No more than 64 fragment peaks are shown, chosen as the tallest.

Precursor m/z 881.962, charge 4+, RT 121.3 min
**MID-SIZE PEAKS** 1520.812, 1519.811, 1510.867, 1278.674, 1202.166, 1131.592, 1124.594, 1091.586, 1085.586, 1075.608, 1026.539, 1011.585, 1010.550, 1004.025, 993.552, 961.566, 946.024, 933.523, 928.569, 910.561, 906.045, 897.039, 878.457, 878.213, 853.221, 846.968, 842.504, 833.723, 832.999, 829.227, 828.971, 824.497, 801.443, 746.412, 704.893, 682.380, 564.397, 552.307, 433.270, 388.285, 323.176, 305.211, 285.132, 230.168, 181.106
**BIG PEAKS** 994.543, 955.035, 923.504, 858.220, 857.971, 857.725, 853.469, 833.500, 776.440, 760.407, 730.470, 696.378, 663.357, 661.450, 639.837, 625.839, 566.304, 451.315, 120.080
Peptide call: [TMTpro]-QRHPSGGVSVSSEM[Oxidation]VFQLEGVELGADGK[TMTpro], probability 50%; anything else, probability 50%
What each peak is: y1 (451.315) | y7 (993.552) | y10 (1278.674) | y10++ (639.837) | y11++ (696.378) | y12 (1519.811) | y12++ (760.407) | b1 (433.270) | b6+++ (323.176) | y8-NH3 (1075.608) | y9-H2O++ (566.304) | imm(F) (120.080) | cleaved tag (305.211) | y12 isotope (1520.812)

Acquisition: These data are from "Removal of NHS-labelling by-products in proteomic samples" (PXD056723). Species in the dataset: Homo sapiens and Bos taurus. The peptides come from proteins digested with trypsin. Instrument and fragmentation method: Orbitrap Ascend, HCD.